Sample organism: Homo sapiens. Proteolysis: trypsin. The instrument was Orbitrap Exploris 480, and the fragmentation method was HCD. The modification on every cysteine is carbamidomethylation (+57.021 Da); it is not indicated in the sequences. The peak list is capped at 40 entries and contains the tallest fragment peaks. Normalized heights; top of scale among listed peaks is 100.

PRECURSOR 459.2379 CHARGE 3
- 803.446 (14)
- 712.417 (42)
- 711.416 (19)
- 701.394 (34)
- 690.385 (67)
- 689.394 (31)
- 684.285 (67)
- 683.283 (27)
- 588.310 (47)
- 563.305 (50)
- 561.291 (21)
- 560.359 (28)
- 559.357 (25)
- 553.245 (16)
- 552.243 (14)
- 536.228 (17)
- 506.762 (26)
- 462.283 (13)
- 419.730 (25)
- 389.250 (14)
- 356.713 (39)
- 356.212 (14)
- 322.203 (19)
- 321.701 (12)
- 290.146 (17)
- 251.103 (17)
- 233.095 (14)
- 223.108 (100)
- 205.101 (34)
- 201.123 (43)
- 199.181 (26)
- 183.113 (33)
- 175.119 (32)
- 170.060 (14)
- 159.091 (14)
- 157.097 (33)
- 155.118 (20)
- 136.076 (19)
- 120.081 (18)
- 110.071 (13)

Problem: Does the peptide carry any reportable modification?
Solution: None to report.

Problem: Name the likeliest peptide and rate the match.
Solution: SYLSSHIANVER
Est. probability: 0.99

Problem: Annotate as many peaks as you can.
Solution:
ion	m/z
immonium H	110.07
immonium Y	136.08
y1+	175.12
a2+	223.11
b2-H2O+	233.10
b2+	251.10
y7++	419.73
y9++	506.76
y10++	563.31
y5+	588.31
y6+	701.39

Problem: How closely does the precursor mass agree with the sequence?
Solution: The calculated value is m/z 459.2370, and the resulting error is +2.0 ppm.

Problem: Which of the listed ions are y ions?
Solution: y1, y5, y6, y7, y9 and y10.

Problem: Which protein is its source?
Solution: Gelsolin (GSN, P06396), residues 408 to 419; it is shared, with other genes numbering 1.